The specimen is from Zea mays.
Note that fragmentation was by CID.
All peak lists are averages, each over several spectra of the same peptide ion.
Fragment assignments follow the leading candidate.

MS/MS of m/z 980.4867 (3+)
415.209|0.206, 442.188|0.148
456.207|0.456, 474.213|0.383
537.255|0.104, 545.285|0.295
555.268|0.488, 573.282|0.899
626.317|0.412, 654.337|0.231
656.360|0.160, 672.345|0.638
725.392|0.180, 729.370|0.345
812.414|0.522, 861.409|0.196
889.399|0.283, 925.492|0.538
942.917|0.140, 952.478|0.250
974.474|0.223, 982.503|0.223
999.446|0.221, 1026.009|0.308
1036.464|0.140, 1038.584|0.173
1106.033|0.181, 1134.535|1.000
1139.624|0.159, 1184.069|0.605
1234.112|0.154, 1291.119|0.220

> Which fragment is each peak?
456.207,y4
626.317,y6
725.392,y7
812.414,y8
925.492,y9
1038.584,y10
1139.624,y11
656.360,y13^2
952.478,y19^2
1026.009,y20^2
1106.033,y21^2
1134.535,y22^2
1184.069,y23^2
1291.119,y25^2
474.213,b5
573.282,b6
672.345,b7
729.370,b8
889.399,b9
1036.464,b10
555.268,b6-H2O
654.337,b7-H2O
545.285,a6
861.409,a9
974.474,p-H2O^3
415.209,internal SLDV

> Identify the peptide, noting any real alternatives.
ASSLDVVGC[Carbamidomethyl]FGSSVFDTATILSVVAGHDK
Posterior probability: 0.99

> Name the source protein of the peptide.
Glutamyl-tRNA(Gln) amidotransferase subunit A, chloroplastic/mitochondrial (GATA, B6U151), residues 249 to 277.